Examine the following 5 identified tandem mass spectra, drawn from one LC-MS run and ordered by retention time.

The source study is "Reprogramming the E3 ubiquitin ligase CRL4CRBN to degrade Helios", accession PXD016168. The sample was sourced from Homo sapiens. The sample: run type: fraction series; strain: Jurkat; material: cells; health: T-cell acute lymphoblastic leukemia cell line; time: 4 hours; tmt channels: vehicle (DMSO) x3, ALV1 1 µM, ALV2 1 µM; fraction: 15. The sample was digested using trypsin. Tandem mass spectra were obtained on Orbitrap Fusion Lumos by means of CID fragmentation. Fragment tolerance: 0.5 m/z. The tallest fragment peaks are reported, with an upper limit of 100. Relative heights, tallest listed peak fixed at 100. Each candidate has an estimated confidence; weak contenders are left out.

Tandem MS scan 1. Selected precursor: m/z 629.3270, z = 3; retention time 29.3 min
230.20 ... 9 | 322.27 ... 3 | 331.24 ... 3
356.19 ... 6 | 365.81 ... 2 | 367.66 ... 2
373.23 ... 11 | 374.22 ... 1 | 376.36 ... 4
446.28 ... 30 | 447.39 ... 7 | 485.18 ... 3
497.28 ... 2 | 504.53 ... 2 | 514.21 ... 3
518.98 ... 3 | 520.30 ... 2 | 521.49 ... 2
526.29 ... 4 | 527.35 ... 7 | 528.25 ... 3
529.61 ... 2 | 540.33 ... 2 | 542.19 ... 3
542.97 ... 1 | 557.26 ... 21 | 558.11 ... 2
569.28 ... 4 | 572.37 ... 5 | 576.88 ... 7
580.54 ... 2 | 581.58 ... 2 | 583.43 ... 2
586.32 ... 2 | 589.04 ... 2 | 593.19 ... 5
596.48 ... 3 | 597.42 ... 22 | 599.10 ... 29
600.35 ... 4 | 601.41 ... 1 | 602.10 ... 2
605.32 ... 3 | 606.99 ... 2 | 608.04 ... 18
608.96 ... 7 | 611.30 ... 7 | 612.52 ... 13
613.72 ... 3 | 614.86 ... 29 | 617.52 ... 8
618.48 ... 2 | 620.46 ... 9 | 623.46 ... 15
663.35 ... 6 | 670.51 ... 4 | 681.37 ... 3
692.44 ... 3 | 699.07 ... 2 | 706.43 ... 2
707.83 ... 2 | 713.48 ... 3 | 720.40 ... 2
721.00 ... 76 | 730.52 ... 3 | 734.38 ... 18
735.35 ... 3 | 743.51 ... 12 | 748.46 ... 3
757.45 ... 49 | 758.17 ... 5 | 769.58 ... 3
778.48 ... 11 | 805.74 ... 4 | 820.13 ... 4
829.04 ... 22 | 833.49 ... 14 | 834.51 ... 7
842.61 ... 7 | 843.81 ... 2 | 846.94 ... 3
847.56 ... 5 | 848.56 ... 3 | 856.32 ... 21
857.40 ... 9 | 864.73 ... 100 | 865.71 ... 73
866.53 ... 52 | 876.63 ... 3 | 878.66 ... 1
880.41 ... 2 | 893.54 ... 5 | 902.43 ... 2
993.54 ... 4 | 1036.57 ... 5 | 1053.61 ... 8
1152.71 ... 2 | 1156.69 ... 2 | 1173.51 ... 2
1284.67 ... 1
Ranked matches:
* [TMT6plex]-TDGC[Carbamidomethyl]AVC[Carbamidomethyl]YK[TMT6plex]PTR - near certain, 99%
Bond coverage: 10 of 11 | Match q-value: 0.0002 | Protein's organism: Homo sapiens
Assignments:
373.23,y3
730.52,y4
365.81,y4++
893.54,y5
1053.61,y6
527.35,y6++
1152.71,y7
576.88,y7++
612.52,y8++
692.44,y9++
721.00,y10++
778.48,y11++
331.24,b1
446.28,b2
663.35,b4
734.38,b5
833.49,b6
993.54,b7
757.45,b9++
856.32,b11++
356.19,y3-NH3
713.48,y4-NH3
1036.57,y6-NH3
623.46,precursor-H2O+++
374.22,y3 isotope
735.35,b5 isotope
834.51,b6 isotope

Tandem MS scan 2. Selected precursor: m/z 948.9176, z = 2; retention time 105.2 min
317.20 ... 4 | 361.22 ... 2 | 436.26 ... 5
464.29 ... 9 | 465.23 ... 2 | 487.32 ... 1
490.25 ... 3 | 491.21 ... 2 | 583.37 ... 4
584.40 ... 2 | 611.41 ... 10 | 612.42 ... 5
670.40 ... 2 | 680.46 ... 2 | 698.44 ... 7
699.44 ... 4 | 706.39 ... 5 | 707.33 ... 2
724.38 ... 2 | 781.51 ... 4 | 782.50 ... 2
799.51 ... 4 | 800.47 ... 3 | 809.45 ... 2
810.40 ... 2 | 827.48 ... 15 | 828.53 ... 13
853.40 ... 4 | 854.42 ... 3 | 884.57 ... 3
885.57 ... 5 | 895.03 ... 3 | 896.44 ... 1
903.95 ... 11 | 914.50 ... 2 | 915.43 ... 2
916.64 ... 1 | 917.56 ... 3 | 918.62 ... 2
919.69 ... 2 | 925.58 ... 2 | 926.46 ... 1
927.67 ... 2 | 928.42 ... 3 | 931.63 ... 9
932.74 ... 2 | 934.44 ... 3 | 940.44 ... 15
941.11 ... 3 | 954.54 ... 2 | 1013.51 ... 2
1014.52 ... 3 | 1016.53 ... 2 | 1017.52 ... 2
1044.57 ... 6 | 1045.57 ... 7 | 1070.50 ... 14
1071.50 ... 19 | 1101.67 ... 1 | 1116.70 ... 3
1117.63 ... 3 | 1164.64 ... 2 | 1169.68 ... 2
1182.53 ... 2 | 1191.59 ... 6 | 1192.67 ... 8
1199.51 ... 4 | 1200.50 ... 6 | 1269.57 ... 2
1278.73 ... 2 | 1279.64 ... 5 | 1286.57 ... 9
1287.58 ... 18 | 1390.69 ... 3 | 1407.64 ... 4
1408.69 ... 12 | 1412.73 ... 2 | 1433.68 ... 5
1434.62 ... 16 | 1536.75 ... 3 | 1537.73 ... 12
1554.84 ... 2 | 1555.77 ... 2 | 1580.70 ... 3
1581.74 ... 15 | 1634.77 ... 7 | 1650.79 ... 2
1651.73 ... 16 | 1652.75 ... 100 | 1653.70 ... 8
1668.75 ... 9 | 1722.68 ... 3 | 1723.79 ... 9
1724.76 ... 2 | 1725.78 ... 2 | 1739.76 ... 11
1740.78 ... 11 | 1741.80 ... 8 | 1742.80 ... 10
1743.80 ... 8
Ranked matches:
* [TMT6plex]-SFFSEGC[Carbamidomethyl]FSEEDAR - near certain, 99%
Bond coverage: 13 of 13 | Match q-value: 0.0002 | Protein's organism: Homo sapiens
Assignments:
361.22,y3
490.25,y4
706.39,y6
853.40,y7
1013.51,y8
1070.50,y9
1199.51,y10
1286.57,y11
1433.68,y12
1580.70,y13
317.20,b1
464.29,b2
611.41,b3
698.44,b4
827.48,b5
884.57,b6
1044.57,b7
1191.59,b8
1278.73,b9
1407.64,b10
1536.75,b11
1651.73,b12
1722.68,b13
680.46,b4-H2O
809.45,b5-H2O
436.26,a2
583.37,a3
799.51,a5
465.23,b2 isotope
491.21,y4 isotope
612.42,b3 isotope
707.33,y6 isotope

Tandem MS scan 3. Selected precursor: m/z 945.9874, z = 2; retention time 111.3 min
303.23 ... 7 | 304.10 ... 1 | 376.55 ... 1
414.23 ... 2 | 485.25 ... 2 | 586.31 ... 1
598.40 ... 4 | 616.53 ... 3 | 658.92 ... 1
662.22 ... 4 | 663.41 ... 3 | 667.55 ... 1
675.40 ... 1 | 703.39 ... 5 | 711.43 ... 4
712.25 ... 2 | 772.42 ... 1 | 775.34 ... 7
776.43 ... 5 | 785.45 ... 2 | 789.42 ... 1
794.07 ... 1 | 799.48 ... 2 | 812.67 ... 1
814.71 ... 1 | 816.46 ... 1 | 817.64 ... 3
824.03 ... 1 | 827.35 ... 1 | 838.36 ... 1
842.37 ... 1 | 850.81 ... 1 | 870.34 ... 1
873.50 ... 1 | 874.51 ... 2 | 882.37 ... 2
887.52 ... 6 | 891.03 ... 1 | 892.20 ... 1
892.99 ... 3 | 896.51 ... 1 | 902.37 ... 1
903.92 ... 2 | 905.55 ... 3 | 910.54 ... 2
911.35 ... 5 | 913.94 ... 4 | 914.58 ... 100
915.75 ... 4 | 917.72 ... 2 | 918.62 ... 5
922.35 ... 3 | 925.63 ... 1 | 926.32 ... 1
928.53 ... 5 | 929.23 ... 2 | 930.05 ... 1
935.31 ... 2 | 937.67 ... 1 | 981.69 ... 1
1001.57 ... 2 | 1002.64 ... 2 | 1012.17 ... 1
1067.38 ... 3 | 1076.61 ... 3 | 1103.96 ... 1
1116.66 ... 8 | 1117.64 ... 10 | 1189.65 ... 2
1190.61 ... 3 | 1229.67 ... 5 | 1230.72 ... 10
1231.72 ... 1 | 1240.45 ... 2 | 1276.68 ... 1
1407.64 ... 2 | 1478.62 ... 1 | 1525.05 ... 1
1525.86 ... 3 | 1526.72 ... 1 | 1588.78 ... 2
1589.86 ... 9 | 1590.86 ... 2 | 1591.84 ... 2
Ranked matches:
* [TMT6plex]-AIAMSLGQDIPM[Oxidation]DQR - very likely, 90%
Bond coverage: 7 of 14 | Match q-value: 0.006 | Protein's organism: Homo sapiens
Assignments:
303.23,y2
662.22,y5
775.34,y6
414.23,b2
485.25,b3
616.53,b4
703.39,b5
1116.66,b9
1229.67,b10
1588.78,b13
598.40,b4-H2O
776.43,y6 isotope

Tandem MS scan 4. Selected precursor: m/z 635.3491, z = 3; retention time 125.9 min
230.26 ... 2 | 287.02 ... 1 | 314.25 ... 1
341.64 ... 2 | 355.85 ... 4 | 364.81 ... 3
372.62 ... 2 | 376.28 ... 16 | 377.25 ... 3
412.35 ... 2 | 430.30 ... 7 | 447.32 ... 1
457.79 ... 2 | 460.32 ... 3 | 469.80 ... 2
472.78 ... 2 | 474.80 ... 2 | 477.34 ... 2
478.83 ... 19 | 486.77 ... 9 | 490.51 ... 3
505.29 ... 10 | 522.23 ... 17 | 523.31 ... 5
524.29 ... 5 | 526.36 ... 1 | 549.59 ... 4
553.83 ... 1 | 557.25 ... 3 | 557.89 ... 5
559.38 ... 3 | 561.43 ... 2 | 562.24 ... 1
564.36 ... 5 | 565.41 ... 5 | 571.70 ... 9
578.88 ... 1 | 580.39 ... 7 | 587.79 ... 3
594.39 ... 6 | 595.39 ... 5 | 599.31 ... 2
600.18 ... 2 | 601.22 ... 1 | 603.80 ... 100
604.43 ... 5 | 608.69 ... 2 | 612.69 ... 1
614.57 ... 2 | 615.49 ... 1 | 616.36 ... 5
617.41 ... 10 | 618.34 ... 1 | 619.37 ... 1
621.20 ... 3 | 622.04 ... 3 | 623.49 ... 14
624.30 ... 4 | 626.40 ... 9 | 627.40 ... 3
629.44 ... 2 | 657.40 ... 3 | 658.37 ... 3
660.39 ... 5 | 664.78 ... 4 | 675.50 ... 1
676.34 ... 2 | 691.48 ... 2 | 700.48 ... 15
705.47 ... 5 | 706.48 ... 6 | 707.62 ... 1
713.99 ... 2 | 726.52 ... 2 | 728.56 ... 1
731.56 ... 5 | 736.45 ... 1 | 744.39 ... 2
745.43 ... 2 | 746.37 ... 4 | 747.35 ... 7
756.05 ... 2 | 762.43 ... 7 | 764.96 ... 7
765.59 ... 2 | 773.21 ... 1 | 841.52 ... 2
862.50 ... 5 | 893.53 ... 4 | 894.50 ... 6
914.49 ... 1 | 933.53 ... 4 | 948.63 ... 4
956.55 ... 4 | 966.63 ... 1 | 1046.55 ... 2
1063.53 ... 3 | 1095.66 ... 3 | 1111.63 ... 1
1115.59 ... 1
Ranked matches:
* [TMT6plex]-FLHTLDWQEEK[TMT6plex] - near certain, 99%
Bond coverage: 5 of 10 | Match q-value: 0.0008 | Protein's organism: Homo sapiens
Assignments:
376.28,y1
505.29,y2
762.43,y4
948.63,y5
1063.53,y6
956.55,b6
478.83,b6++
571.70,b7++
616.36,y3-H2O
617.41,y3-NH3
745.43,y4-NH3
700.48,b9++ or a4
618.34,y3-NH3 isotope

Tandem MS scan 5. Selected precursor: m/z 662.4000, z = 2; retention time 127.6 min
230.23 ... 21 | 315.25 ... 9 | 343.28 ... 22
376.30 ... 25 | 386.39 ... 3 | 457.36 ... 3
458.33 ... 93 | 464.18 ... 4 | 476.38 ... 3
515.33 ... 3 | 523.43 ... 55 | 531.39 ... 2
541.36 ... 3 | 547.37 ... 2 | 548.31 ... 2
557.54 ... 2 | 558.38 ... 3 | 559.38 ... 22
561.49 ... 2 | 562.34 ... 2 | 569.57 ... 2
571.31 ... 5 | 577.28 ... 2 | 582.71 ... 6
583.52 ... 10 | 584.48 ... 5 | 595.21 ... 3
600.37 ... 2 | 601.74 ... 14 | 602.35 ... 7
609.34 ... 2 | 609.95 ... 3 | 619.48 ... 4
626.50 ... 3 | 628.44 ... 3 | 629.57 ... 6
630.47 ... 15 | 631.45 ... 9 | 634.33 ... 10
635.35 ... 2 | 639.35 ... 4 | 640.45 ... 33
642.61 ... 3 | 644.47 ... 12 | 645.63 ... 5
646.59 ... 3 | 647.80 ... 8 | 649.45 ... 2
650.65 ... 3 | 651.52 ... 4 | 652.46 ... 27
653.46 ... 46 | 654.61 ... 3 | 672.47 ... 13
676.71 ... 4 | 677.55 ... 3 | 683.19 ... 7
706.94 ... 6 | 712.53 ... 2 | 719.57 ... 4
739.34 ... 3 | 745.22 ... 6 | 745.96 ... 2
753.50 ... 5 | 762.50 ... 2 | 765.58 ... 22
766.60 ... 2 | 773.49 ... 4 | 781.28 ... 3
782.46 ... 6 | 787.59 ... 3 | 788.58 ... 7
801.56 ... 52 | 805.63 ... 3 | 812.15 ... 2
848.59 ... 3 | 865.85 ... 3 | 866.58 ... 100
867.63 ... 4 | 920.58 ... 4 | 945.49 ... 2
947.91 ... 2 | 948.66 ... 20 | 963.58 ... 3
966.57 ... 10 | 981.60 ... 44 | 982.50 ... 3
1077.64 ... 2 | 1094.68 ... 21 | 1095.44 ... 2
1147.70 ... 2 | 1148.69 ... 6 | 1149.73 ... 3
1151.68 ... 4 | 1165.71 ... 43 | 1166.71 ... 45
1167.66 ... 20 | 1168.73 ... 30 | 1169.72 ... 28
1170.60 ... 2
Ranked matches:
* [TMT6plex]-LDTLEFK[TMT6plex] - near certain, 99%
Bond coverage: 6 of 6 | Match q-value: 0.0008 | Protein's organism: Homo sapiens
Assignments:
376.30,y1
523.43,y2
652.46,y3
765.58,y4
866.58,y5
981.60,y6
343.28,b1
458.33,b2
559.38,b3
672.47,b4
801.56,b5
948.66,b6
634.33,y3-H2O
848.59,y5-H2O
963.58,y6-H2O
541.36,b3-H2O
315.25,a1
531.39,a3
644.47,a4
773.49,a5
920.58,a6
653.46,precursor-H2O++
766.60,y4 isotope
867.63,y5 isotope
982.50,y6 isotope